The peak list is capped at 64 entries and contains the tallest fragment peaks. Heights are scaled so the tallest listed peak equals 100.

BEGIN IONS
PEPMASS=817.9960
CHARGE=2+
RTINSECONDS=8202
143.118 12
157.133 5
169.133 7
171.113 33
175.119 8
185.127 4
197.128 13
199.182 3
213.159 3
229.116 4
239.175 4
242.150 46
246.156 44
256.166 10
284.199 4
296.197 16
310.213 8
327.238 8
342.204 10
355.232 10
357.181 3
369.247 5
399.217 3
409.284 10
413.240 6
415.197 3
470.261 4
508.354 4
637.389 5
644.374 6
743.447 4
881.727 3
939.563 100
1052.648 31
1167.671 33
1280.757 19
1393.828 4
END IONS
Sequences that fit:
- VAALLDLPVVLVADAR	0.99
Theoretical neutral mass: 1633.9767 Da | Precursor mass error: +0.5 ppm | Explained intensity: 93% | Bond coverage: 10 of 15 | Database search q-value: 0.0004 | Protein's organism: Haloferax volcanii | Observed mass: 1633.977 Da
Peaks accounted for: a(2) (143.118) | int. AL-28 (157.133) | int. PV-28 (169.133) | b(2) (171.113) | y(1) (175.119) | int. AL (185.127) | int. PV (197.128) | int. VL (213.159) | int. LD (229.116) | b(3) (242.150) | y(2) (246.156) | int. AAL (256.166) | int. LVA (284.199) | int. PVV (296.197) | int. LPV (310.213) | a(4) (327.238) | int. LLD (342.204) | b(4) (355.232) | int. AALL (369.247) | int. LPVV (409.284) | y(8)-17^2 (413.240) | y(4)-17 (415.197) | y(6) (644.374) | y(7) (743.447) | y(9) (939.563) | y(10) (1052.648) | y(11) (1167.671) | y(12) (1280.757)

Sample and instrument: The sample was taken from Haloferax volcanii. The study maps the protein-protein interaction network of archaeal translation initiation factors and RNA polymerase subunits in Haloferax volcanii. N-terminally His6-tagged baits were overproduced in deletion or wild-type strains, affinity isolated under high salt, and co-isolated proteins identified by LC-MS/MS, with DHFR-overproducing and empty-vector strains as negative controls, in three biological replicates. Sample details: material: cytoplasmic extract, nickel affinity eluate; extract: His6-tag co-affinity isolation, tryptic digest. Protease used: trypsin. For these measurements the instrument was LTQ Orbitrap Velos and fragmentation was done by HCD.